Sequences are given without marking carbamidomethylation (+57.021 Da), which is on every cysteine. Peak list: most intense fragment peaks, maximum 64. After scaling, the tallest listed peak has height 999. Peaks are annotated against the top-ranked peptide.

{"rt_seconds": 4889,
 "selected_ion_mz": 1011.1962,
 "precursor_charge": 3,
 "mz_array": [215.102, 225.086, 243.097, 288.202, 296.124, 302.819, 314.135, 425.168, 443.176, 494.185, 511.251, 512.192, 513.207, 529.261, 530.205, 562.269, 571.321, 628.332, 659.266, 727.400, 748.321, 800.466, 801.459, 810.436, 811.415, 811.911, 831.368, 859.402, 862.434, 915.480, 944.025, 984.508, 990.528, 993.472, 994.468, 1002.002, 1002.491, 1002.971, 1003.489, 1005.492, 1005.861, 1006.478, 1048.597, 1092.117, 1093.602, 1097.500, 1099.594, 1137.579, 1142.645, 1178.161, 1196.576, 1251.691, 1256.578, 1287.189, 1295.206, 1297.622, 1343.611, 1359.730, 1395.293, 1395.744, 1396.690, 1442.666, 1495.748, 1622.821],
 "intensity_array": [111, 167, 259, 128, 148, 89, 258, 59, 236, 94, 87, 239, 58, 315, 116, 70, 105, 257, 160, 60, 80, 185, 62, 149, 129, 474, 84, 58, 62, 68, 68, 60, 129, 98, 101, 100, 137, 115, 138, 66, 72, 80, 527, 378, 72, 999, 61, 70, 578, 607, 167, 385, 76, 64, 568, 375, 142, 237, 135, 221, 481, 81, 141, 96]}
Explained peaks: 288.202 (y2) | 571.321 (y5) | 800.466 (y7) | 915.480 (y8) | 1099.594 (y10) | 1048.597 (y19^2+) | 1092.117 (y20^2+) | 1142.645 (y21^2+) | 1178.161 (y22^2+) | 1251.691 (y23^2+) | 1295.206 (y24^2+) | 1359.730 (y25^2+) | 243.097 (b2) | 314.135 (b3) | 443.176 (b4) | 530.205 (b5) | 748.321 (b7) | 1002.491 (b19^2+) | 225.086 (b2-18) | 296.124 (b3-18) | 425.168 (b4-18) | 512.192 (b5-18) | 659.266 (b6-18) | 831.368 (b8-18) | 215.102 (a2)
Peptide candidates:
* [+42.0106]-EAAESFATSPLSYRPVAIALDTKGPEIR, probability 65%
* anything else, probability 35%
Measured neutral mass: 3030.567 Da

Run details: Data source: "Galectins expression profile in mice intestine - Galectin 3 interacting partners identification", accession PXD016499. Species of origin: Mus musculus. Sample details: strain: C57BL/6; material: jejunum enterocytes. Proteolytic enzyme: trypsin. Fragmentation was done with HCD.